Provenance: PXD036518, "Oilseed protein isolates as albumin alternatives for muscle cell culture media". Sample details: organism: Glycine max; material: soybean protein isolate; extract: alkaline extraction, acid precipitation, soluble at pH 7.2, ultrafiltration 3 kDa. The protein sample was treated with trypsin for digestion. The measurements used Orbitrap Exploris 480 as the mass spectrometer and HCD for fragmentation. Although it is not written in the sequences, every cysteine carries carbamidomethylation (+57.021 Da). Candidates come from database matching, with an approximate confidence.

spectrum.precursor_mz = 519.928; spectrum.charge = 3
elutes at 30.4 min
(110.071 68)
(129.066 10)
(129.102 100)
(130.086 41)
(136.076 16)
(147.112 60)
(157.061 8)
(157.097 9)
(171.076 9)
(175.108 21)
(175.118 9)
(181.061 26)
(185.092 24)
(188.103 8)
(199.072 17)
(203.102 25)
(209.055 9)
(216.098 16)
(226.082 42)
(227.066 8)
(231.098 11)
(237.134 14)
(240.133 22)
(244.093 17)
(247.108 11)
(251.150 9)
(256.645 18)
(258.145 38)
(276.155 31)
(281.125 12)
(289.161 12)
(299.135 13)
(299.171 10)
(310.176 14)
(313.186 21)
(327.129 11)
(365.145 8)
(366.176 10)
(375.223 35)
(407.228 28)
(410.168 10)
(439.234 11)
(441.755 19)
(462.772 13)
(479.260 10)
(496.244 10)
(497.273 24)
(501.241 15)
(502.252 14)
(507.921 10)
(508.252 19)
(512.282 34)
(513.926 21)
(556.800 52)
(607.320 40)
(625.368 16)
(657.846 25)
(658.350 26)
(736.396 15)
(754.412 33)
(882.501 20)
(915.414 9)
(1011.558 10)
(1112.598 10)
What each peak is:
ion	m/z
y1	147.112
y2	276.155
y3	375.223
y4	512.282
y4^2	256.645
y5	625.368
y5^2	313.186
y6	754.412
y7	882.501
y7^2	441.755
y9	1112.598
y9^2	556.800
y10^2	607.320
y11^2	657.846
b2	244.093
y1-18	129.102
y1-17	130.086
y2-18	258.145
y6-18	736.396
y8-18^2	497.273
b2-18	226.082
b2-17	227.066
b3-18	327.129
b8-18	915.414
a2	216.098
prec-18^3	513.926
internal-TT-28	175.108
internal-TT-18	185.092
internal-TT	203.102
internal-TE	231.098
internal-HV	237.134
internal-IH	251.150
internal-HVE	366.176
internal-EIHV	479.260
immonium H	110.071
y11^2 iso1	658.350
Sequence: ENTTTEKEIHVEK
Certainty: very high, 99%
Mods: none; Molecular formula: C65H108N18O26; Intensity explained: 73%; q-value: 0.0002; Precursor neutral mass: 1556.762 Da